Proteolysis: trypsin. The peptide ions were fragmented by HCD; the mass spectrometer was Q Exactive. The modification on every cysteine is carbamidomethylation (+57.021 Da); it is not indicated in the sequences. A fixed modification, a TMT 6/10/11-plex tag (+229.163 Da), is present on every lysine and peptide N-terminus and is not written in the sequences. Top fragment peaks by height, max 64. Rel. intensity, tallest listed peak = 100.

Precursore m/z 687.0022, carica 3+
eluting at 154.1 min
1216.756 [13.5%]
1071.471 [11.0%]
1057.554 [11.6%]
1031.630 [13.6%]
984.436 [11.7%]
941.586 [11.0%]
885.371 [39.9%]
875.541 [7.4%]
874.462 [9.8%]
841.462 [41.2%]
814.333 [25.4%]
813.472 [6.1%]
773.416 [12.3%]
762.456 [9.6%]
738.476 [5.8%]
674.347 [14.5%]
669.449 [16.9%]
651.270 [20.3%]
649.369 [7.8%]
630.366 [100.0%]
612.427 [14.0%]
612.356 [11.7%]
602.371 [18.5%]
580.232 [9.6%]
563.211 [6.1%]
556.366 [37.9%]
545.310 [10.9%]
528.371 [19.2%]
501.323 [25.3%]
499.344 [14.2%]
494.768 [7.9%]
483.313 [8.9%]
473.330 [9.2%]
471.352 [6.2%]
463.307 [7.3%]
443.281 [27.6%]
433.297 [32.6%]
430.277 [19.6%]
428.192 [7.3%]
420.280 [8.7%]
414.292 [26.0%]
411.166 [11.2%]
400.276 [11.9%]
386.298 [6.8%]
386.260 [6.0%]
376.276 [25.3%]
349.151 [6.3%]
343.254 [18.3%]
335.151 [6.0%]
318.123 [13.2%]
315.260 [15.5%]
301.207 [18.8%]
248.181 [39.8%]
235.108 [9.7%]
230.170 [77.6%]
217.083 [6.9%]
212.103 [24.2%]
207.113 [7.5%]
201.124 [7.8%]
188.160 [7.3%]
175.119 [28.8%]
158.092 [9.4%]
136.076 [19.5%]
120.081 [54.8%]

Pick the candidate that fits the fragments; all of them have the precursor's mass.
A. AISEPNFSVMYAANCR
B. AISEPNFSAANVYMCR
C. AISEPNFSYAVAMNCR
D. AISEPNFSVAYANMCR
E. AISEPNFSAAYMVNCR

Best fit: D

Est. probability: 0.99
Annotation: y1 175.119, y2 335.151, y4 580.232, y5 651.270, y6 814.333, y7 885.371, y8 984.436, y9 1071.471, b1 301.207, b2 414.292, b3 501.323, b4 630.366, b6 841.462, y1-NH3 158.092, y2-NH3 318.123, y4-NH3 563.211, b3-H2O 483.313, b4-H2O 612.356, b8-H2O 1057.554, a2 386.298, a3 473.330, a4 602.371, a6 813.472, int. IS 201.124, int. FS-CO 207.113, int. PN 212.103, int. SE 217.083, int. FS 235.108, int. NFS 349.151, imm. F 120.081, imm. Y 136.076, tag ion 230.170